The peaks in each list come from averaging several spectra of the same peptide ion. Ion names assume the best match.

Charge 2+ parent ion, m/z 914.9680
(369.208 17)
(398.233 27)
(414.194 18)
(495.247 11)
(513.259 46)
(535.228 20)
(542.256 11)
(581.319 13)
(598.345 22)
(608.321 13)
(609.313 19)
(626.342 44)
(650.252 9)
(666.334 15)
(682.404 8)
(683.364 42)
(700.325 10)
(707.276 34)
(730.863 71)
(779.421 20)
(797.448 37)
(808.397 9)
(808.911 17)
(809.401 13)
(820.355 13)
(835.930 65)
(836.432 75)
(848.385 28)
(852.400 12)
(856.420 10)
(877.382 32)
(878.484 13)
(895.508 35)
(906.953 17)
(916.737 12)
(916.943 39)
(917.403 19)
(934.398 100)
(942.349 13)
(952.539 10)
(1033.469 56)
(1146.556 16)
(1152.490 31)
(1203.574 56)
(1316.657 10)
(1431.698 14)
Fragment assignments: 398.233 -> b4+, 414.194 -> int(NLAD), 495.247 -> b5-H2O+, 513.259 -> b5+, 535.228 -> y5+, 598.345 -> a6+, 608.321 -> b6-H2O+, 609.313 -> b6-NH3+, 626.342 -> b6+, 650.252 -> y6+, 666.334 -> b7-NH3+, 683.364 -> b7+, 707.276 -> y7+, 779.421 -> b8-NH3+, 808.397 -> y17++, 808.911 -> y17++ isotope, 809.401 -> y17++ 2nd isotope, 820.355 -> y8+, 856.420 -> y18-H2O++, 877.382 -> y9+, 878.484 -> b9-NH3+, 895.508 -> b9+, 934.398 -> y10+, 952.539 -> b10+, 1033.469 -> y11+, 1146.556 -> y12+, 1203.574 -> y13+, 1316.657 -> y14+, 1431.698 -> y15+
Proposed sequence: VNLADIGIVGGLGDGSDEK
Conf.: 0.99
Lower-ranked matches: none found
Modified residues: none; Chemical formula: C77H129N21O30; Calculated monoisotopic mass: 1827.9214 Da; Bond coverage: 12 of 18; Residues whose order the peaks leave open: V1-N2, L3-A4, G15-K19

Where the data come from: Derived from Zea mays. Note that fragmentation was by CID.